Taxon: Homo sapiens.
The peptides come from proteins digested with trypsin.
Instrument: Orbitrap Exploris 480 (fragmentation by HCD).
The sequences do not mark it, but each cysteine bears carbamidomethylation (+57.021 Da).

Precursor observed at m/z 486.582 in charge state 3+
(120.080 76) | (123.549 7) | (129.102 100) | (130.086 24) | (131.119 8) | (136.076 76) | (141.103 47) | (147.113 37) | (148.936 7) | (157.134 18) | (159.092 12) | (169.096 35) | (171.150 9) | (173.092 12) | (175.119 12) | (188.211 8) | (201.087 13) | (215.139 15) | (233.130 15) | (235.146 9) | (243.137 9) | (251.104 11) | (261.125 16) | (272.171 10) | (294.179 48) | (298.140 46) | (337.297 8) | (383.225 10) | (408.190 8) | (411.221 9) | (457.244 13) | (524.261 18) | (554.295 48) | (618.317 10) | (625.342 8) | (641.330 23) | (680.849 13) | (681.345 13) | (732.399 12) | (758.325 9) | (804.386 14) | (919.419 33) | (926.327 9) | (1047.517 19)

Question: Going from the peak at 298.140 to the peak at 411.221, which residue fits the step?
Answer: The two peaks differ by 113.081; this matches leucine or isoleucine (L/I), residue mass 113.084.

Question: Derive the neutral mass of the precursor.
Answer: A neutral mass of 1456.724 Da follows from (m/z − 1.00728) × 3.

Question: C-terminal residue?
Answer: K = lysine.

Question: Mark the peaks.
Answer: 147.113 (y1) | 294.179 (y2) | 457.244 (y3) | 554.295 (y4) | 641.330 (y5) | 804.386 (y6) | 919.419 (y7) | 1047.517 (y8) | 524.261 (y8++) | 680.849 (y11++) | 169.096 (b2) | 298.140 (b3) | 411.221 (b4) | 129.102 (y1-H2O) | 130.086 (y1-NH3) | 141.103 (a2) | 173.092 (internal AE-CO) | 201.087 (internal AE) | 233.130 (internal PY-CO) | 251.104 (internal YS) | 261.125 (internal PY) | 408.190 (internal PYF) | 120.080 (immonium F) | 136.076 (immonium Y) | 681.345 (y11++ isotope)

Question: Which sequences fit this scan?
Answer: PAEIKDYSPYFK, probability 99%

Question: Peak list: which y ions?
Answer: y1, y2, y3, y4, y5, y6, y7, y8 and y11.

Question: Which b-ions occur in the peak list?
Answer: b2, b3 and b4.

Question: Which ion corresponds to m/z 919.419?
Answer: The peak at m/z 919.419 belongs to y7, i.e. the last 7 residues (DYSPYFK), charge 1+.

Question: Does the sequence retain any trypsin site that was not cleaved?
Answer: 1, located after K5.